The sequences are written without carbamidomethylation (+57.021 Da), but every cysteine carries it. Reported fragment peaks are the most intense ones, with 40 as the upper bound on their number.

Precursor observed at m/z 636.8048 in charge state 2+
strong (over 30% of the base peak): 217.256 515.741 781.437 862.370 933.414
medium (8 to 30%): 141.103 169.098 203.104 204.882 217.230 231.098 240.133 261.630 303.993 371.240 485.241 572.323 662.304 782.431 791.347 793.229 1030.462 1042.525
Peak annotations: 371.240 [y3], 781.437 [y7], 1042.525 [y9], 231.098 [b2], 203.104 [a2]
Match: TETCPQGQPVR
How sure: 90%
Modified residues: only the fixed ones
Precursor mass error: +1.7 ppm
Matched intensity: 22%
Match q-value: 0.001
Order taken from the database: T1-E2, T3-C4, P5-Q8, P9-R11

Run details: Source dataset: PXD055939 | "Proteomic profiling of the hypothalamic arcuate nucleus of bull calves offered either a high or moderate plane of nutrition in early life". The sample analysed here came from Bos taurus. The enzyme used for digestion was trypsin. The measurements used Q Exactive HF as the mass spectrometer and HCD for fragmentation.